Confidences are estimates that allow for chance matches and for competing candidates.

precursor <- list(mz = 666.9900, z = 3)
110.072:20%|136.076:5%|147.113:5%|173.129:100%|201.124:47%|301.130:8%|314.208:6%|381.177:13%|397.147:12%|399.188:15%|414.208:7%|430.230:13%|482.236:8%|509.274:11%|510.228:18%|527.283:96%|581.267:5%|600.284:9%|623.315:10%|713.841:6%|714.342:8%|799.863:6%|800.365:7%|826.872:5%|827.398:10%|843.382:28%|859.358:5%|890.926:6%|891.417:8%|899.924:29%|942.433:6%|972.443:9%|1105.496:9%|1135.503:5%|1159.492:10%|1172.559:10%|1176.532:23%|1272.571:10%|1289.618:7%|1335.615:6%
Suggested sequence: SLLSGN[+0.9840]HIAYDYHPPADK
Estimated confidence: firm
Next best: none found
Precursor mass error: -0.1 ppm | Cleavages seen: 13 of 17 | From protein: Histone-lysine N-methyltransferase SETDB1 (SETDB1, Q15047) | Protein positions: 240-257 | Species: Homo sapiens | Order not shown by the fragments: S1-L2, G5-N6, P15-D17
Assigned peaks: 110.07: imm H, 136.08: imm Y, 147.11: y1, 173.13: a2, 201.12: b2, 301.13: internal YH, 314.21: b3, 381.18: internal PPAD, 397.15: internal SGN[+0.9840]H, 414.21: y7++, 430.23: y4, 509.27: y5-H2O, 527.28: y5, 600.28: y16+++, 713.84: y12++, 714.34: y12++ 13C, 799.86: y14++, 800.37: y14++ 13C, 827.40: y7, 843.38: y15++, 890.93: y16-H2O++, 891.42: y16-NH3++, 899.92: y16++, 942.43: y8, 1105.50: y9, 1172.56: b11, 1176.53: y10, 1289.62: y11, 1335.62: b12

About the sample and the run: Organism: Homo sapiens. Proteins were subjected to digestion with trypsin. Precursor fragmentation: HCD.